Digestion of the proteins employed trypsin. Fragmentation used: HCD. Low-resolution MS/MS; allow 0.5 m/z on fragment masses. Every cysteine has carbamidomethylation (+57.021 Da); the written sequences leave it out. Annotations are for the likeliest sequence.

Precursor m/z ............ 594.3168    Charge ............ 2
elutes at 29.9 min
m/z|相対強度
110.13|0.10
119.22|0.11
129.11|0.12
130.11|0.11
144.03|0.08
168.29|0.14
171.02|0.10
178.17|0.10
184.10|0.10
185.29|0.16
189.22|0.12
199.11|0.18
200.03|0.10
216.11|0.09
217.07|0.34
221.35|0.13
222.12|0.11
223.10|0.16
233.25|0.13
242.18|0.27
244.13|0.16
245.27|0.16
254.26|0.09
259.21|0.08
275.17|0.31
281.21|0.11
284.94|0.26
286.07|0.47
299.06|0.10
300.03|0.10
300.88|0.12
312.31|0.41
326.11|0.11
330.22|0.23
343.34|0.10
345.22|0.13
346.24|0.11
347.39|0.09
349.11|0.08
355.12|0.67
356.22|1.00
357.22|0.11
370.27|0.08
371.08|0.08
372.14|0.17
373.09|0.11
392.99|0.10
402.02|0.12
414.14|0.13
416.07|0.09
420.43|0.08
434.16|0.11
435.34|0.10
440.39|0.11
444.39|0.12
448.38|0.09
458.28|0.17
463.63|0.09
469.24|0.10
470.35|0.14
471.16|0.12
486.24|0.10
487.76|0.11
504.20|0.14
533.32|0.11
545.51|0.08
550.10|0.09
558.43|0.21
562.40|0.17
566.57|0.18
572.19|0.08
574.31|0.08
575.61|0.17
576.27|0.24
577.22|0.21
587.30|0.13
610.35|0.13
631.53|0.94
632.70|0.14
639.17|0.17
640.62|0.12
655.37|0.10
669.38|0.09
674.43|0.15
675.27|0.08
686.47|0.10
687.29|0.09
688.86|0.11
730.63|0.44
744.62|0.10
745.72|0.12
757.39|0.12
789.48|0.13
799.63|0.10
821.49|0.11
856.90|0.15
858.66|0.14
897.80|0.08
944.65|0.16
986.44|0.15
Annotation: 275.17 y2; 631.53 y6; 730.63 y7; 858.66 y8; 217.07 b2; 330.22 b3; 458.28 b4; 199.11 b2-H2O; 312.31 b3-H2O; 189.22 a2; 632.70 y6 13C
Peptide call: DTLQVPGSDKK
Posterior probability: 98%
Modified residues: none | Formula: C50H86N14O19 | Calculated monoisotopic mass: 1186.6194 Da | Explained intensity: 21% | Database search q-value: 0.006 | Protein match: Aconitate hydratase A (acn, Q9RTN7) | Position in protein: 13-23 | Measured neutral mass: 1186.619 Da | Order taken from the database: D1-T2, P6-D9